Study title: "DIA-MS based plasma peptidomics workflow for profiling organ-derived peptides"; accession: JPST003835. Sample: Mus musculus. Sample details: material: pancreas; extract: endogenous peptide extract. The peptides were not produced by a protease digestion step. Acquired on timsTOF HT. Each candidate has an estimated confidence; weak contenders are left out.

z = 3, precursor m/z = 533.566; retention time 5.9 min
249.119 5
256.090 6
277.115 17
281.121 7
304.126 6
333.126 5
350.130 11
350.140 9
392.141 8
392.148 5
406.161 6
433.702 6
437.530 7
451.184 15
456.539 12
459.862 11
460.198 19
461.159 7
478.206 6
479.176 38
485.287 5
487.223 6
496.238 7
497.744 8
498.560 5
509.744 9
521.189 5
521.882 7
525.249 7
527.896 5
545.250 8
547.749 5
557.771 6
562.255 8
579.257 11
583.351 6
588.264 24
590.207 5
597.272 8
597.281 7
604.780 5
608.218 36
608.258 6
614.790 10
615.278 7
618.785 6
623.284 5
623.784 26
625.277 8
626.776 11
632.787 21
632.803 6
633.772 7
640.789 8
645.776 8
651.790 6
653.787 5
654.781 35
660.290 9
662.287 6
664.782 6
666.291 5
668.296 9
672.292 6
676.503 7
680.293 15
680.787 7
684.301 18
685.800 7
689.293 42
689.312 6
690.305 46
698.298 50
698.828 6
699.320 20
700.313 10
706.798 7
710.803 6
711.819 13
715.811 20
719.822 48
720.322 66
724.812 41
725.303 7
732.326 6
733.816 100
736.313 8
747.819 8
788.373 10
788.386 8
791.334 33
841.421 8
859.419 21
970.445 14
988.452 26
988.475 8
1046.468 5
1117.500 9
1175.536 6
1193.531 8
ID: SDFEEKKEEEGSAN, high, 99%
Modifications: none | Calculated monoisotopic mass: 1597.6744 Da | Share of listed intensity explained: 36% | Bonds covered: 7 of 13 | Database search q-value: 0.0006 | Protein match: Chromogranin-A (Chga, P26339) | Residues: 419-432 | Residues whose order the peaks leave open: S1-F3, K7-G11
Identified fragments:
| m/z | ion |
|---|---|
| 496.238 | y9++ |
| 625.277 | y11++ |
| 350.130 | b3 |
| 479.176 | b4 |
| 608.218 | b5 |
| 736.313 | b6 |
| 654.781 | b11++ |
| 698.298 | b12++ |
| 733.816 | b13++ |
| 690.305 | y12-NH3++ |
| 747.819 | y13-NH3++ |
| 590.207 | b5-H2O |
| 645.776 | b11-H2O++ |
| 689.293 | b12-H2O++ |
| 724.812 | b13-H2O++ |
| 725.303 | b13-NH3++ |
| 451.184 | a4 |
| 406.161 | int FEE |
| 521.189 | int DFEE |